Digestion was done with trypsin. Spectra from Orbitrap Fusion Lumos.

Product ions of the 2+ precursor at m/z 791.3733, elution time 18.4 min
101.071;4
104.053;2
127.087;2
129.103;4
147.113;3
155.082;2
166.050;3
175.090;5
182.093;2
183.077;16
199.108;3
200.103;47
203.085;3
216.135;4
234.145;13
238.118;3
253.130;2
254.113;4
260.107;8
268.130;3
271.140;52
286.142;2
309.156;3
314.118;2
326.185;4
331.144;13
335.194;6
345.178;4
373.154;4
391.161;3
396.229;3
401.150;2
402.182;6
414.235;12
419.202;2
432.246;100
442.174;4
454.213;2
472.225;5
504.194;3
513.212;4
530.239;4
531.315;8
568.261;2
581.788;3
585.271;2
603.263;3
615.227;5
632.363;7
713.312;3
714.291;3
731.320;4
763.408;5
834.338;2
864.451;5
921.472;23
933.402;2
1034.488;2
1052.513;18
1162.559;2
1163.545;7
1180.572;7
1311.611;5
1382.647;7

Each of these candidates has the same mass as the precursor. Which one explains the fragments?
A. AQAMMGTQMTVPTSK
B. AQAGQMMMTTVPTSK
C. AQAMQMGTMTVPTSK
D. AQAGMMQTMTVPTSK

C; AQAMQMGTMTVPTSK.

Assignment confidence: confident, 99%
Interpreted peaks:
101.071	Q immonium
104.053	M immonium
129.103	y1-H2O
147.113	y1
175.090	int(AM-CO)
182.093	b2-H2O
183.077	b2-NH3
199.108	int(PT)
200.103	b2
203.085	int(AM)
216.135	y2-H2O
234.145	y2
253.130	b3-H2O
254.113	b3-NH3
260.107	int(MQ)
268.130	int(PTS-H2O)
271.140	b3
286.142	int(PTS)
331.144	int(QAM)
335.194	y3
402.182	b4
414.235	y4-H2O
432.246	y4
513.212	b5-NH3
530.239	b5
531.315	y5
581.788	y11-H2O++
632.363	y6
763.408	y7
864.451	y8
921.472	y9
1052.513	y10
1162.559	y11-H2O
1163.545	y11-NH3
1180.572	y11
1311.611	y12
1382.647	y13